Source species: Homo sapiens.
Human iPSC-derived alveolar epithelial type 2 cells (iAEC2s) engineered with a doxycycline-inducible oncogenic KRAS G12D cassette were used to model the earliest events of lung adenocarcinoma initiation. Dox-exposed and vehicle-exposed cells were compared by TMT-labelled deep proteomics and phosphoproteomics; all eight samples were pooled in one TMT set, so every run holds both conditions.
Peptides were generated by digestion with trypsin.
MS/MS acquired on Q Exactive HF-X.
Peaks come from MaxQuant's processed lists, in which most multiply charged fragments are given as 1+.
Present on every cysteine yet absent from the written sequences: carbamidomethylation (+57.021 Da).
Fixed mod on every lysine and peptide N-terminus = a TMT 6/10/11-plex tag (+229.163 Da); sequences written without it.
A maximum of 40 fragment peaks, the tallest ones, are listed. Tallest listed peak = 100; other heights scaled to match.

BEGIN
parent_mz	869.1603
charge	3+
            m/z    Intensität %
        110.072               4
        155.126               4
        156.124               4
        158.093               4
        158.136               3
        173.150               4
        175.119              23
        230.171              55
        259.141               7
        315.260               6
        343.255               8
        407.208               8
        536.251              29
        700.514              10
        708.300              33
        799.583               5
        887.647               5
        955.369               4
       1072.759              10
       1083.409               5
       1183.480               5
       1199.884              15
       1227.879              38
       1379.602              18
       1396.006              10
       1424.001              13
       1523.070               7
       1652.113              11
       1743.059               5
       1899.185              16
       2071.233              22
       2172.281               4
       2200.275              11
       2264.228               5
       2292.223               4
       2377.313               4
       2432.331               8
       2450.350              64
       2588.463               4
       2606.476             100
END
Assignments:
y1 +R 175.119
y3 +MT 407.208
y4 +E 536.251
y6 +GD 708.300
y9 +EMD 1083.409
b1 +I 343.255
b2 +K 700.514
b3 +V 799.583
b5 +AK 1227.879
b7 +PV 1424.001
b8 +V 1523.070
b9 +E 1652.113
y1-NH3 158.093
y2-NH3 259.141
a1 315.260
a5 1199.884
a7 1396.006
intact tag 230.171
Top hit: IKVAKPVVEMDGDEMTR (prob. 99%)
Modifications: only the fixed ones | Molecular formula: C105[13C]12H200N25[15N]3O33S2 | Theoretical neutral mass: 2604.4588 Da | Precursor mass error: +0.1 ppm | Bond coverage: 11 of 16 | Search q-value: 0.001 | Protein's organism: Homo sapiens | Observed mass: 2604.459 Da